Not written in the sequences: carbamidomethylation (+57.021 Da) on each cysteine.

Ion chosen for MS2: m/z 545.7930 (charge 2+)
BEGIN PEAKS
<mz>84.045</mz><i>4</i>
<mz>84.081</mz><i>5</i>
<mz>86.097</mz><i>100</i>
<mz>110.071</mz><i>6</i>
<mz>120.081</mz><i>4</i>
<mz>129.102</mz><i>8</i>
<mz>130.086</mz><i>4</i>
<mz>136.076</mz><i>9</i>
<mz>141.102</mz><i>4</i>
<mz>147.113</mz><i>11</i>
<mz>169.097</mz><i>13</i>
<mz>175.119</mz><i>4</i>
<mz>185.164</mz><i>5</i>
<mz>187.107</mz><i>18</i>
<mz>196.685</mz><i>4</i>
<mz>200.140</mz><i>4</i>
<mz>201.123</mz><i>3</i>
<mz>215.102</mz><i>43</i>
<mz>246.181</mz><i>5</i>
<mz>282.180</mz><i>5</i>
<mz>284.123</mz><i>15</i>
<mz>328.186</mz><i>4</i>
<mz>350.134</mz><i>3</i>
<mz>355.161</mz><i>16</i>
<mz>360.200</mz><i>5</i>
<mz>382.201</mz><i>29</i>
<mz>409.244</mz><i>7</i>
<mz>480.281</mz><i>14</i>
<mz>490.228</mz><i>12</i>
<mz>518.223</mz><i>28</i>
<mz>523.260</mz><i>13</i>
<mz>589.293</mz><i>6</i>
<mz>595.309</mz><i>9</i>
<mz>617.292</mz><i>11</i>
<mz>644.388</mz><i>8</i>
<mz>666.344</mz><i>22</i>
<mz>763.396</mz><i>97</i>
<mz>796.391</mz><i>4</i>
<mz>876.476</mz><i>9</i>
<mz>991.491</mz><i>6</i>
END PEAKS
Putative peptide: VDLPADAYVK
Confidence: 99%
Alternatives: none found
Modified residues: none
Molecular formula: C50H79N11O16
Bonds covered: 8 of 9
Order taken from the database: V1-D2
Assigned peaks: [(84.081, "imm. K-NH3"), (86.097, "imm. L/I"), (129.102, "y1-H2O"), (130.086, "y1-NH3"), (136.076, "imm. Y"), (141.102, "int(PA-CO)"), (147.113, "y1"), (169.097, "int(PA)"), (187.107, "a2"), (215.102, "b2"), (246.181, "y2"), (282.180, "int(LPA)"), (284.123, "int(PAD)"), (328.186, "b3"), (350.134, "int(DAY)"), (355.161, "int(PADA)"), (382.201, "y7²⁺"), (409.244, "y3"), (480.281, "y4"), (518.223, "int(PADAY)"), (595.309, "y5"), (617.292, "int(PADAYV)"), (666.344, "y6"), (763.396, "y7"), (876.476, "y8")]

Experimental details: Organism: Sordaria macrospora. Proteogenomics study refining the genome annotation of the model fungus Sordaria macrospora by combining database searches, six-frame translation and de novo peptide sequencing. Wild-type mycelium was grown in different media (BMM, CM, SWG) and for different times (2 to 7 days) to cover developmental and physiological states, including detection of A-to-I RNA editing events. Experimental condition: strain: R19027 (wild type); genotype: wild type; genome: PRJNA391581; material: mycelium; time: 7 days; medium: BMM liquid medium; method: trypsin digestion, pH 8. For digestion, trypsin was used.